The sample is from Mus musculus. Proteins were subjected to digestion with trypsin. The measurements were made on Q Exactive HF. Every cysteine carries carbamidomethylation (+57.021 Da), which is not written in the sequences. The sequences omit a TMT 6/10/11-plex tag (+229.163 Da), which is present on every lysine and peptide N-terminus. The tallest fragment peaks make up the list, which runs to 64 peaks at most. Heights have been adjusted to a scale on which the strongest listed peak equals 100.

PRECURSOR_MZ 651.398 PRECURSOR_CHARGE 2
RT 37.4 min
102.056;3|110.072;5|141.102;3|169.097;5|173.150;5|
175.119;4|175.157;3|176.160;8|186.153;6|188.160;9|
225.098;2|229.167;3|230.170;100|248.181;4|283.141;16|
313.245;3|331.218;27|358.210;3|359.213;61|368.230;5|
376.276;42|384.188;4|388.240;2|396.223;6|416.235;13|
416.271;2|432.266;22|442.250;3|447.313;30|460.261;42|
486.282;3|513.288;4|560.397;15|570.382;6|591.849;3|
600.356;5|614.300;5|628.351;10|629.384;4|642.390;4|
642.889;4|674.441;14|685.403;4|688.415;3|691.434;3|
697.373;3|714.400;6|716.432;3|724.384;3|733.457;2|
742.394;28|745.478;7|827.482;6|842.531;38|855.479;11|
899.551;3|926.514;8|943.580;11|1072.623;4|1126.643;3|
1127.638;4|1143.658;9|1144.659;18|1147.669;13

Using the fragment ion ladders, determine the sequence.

At charge 2+, a precursor m/z of 651.398 gives a neutral mass of 1300.781 Da.

y series read C-terminus first; origin at water plus a proton (19.018):
y1 376.276: +357.258 = K(+229.16)
y2 447.313: +71.037 = A
y3 560.397: +113.084 = L/I
y4 674.441: +114.044 = N
y5 745.478: +71.037 = A
y6 842.531: +97.053 = P
y7 943.580: +101.049 = T
Difference between MH+ and the last y ion: 358.21 = E with the terminal +229.16

b fragments, read from the N-terminus, starting with one proton (1.007):
b1 359.213: +358.206 = E with the terminal +229.16
b2 460.261: +101.048 = T
b4 628.351: +168.090 = a gap consistent with A + P
b5 742.394: +114.043 = N
b6 855.479: +113.085 = L/I
b7 926.514: +71.035 = A
What is left from the last b ion to MH+ less water: 357.26 = K(+229.16)

Sequence matched: ETPANLAK (theoretical mass 1300.776 Da). Telling L from I takes more than these masses.

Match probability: 99%
Fragment assignments:
| m/z | ion |
|---|---|
| 102.056 | Imm-E |
| 141.102 | int(PA-28) |
| 169.097 | int(PA) |
| 230.170 | tag ion |
| 283.141 | int(PAN) |
| 331.218 | a1 |
| 359.213 | b1 |
| 376.276 | y1 |
| 384.188 | int(TPAN) |
| 396.223 | int(PANL) |
| 432.266 | a2 |
| 442.250 | b2-18 |
| 447.313 | y2 |
| 460.261 | b2 |
| 560.397 | y3 |
| 600.356 | a4 |
| 628.351 | b4 |
| 642.390 | precursor-18(2+) |
| 642.889 | precursor-17(2+) |
| 674.441 | y4 |
| 714.400 | a5 |
| 724.384 | b5-18 |
| 742.394 | b5 |
| 745.478 | y5 |
| 827.482 | a6 |
| 842.531 | y6 |
| 855.479 | b6 |
| 926.514 | b7 |
| 943.580 | y7 |